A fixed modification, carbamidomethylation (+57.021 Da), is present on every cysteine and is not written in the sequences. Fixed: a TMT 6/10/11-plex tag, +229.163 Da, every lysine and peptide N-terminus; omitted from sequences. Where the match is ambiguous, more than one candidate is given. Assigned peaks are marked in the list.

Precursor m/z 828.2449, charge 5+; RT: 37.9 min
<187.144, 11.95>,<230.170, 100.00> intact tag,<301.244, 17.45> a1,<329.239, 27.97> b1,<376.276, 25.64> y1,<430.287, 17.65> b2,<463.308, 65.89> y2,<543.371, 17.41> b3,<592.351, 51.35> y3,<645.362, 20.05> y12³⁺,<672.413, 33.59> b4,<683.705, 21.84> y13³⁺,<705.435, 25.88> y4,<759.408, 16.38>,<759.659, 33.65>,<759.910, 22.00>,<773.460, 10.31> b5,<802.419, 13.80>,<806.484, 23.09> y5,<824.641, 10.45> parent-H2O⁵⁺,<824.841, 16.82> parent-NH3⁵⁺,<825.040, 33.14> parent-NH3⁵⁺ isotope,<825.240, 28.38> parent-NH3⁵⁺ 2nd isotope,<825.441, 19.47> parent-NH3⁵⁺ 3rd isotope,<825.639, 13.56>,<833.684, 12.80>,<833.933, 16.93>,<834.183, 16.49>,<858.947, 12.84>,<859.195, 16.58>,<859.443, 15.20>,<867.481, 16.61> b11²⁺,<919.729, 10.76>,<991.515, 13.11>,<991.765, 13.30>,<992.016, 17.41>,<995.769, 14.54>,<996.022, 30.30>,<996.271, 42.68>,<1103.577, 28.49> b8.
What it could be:
1. VTLETNTDCLKPEEDRNKENQETLESK | 0.99
Calculated monoisotopic mass: 4136.1719 Da | Intensity explained: 64% | Bond coverage: 14 of 26 | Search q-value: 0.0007 | Source protein: STE20-like serine/threonine-protein kinase (Slk, O54988) | Species: Mus musculus | Observed mass: 4136.188 Da | Residues the ladder does not order: N6-D8, C9-K11, P12-E14, R16-E22

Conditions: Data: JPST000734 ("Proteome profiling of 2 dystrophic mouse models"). Species sampled: Mus musculus. Sample conditions: strain: C57BL/6 background; material: tibialis anterior muscle; health: mixed: healthy and Duchenne muscular dystrophy models; multiplexed genotypes: wild type, mdx, mdx52 (3 mice each); fraction: IEF fraction 41. Protein digestion was performed with trypsin. MS/MS on Q Exactive, fragmentation by HCD.